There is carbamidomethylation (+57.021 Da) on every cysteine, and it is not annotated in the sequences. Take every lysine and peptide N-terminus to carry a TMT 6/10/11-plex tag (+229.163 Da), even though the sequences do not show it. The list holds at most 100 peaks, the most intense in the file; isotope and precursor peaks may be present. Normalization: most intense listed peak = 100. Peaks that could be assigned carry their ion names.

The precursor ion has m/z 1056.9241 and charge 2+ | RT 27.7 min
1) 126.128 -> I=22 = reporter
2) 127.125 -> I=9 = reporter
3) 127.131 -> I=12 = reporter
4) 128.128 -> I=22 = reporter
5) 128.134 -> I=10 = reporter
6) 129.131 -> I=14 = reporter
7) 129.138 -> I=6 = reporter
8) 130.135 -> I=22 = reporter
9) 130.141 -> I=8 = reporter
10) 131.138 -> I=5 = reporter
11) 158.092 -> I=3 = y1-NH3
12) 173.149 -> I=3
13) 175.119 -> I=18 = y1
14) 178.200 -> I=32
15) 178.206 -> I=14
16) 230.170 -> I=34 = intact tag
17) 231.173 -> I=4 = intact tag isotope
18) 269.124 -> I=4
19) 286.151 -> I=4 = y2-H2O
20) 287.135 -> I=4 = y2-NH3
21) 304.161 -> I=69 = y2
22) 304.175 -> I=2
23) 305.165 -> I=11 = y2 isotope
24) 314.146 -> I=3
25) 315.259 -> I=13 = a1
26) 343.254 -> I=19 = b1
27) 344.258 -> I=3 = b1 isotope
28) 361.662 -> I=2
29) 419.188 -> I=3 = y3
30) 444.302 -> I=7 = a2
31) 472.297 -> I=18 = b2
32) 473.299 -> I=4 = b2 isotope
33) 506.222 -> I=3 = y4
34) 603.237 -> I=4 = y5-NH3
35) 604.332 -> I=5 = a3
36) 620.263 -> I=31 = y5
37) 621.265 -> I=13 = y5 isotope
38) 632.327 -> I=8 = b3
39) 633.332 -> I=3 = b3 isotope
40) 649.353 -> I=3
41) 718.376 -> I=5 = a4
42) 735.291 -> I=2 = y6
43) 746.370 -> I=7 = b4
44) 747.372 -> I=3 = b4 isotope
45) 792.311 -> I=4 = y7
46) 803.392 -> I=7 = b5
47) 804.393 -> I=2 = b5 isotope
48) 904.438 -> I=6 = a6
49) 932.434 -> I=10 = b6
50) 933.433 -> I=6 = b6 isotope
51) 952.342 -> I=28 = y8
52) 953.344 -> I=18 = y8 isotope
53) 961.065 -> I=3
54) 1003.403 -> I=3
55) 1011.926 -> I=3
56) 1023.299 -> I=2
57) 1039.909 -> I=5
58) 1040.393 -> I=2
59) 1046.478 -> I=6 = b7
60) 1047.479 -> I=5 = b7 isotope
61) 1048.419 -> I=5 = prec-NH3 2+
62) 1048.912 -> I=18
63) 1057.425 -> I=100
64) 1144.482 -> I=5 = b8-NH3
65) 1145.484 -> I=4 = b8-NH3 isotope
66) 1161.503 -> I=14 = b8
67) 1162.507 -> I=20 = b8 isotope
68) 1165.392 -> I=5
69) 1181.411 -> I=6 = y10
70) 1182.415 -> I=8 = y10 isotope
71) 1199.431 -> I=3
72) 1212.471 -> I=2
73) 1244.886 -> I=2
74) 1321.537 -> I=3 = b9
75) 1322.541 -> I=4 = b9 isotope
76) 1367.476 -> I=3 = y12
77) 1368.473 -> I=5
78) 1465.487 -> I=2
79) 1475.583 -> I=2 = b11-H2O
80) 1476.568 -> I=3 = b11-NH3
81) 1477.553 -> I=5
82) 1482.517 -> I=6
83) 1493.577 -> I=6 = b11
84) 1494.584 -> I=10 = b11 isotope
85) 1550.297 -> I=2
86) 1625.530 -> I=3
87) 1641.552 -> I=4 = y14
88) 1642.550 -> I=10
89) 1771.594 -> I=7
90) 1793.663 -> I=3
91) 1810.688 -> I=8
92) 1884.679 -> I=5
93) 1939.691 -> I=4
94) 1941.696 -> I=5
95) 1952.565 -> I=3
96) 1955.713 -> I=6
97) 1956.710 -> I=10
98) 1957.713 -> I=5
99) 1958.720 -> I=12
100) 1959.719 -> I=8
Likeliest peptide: LECNGENDCGDNSDER
ID confidence: 99%
Mods: only the fixed ones; Theoretical neutral mass: 2111.8323 Da; Explained intensity: 66%; Bonds covered: 15 of 15; Protein: Complement component C6 (C6, E9Q6D8); Position in protein: 156-171

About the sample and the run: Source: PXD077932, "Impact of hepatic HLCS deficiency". The material is from Mus musculus. Conditions of this sample: run type: fraction series; material: liver; genotype: Hlcs floxed; time: 24 h fasted; tmt mix: eGFP-injected control and iCre-injected Hlcs liver knockout; fraction: 16. enzyme=trypsin. Instrument and fragmentation method: Orbitrap Fusion Lumos, HCD.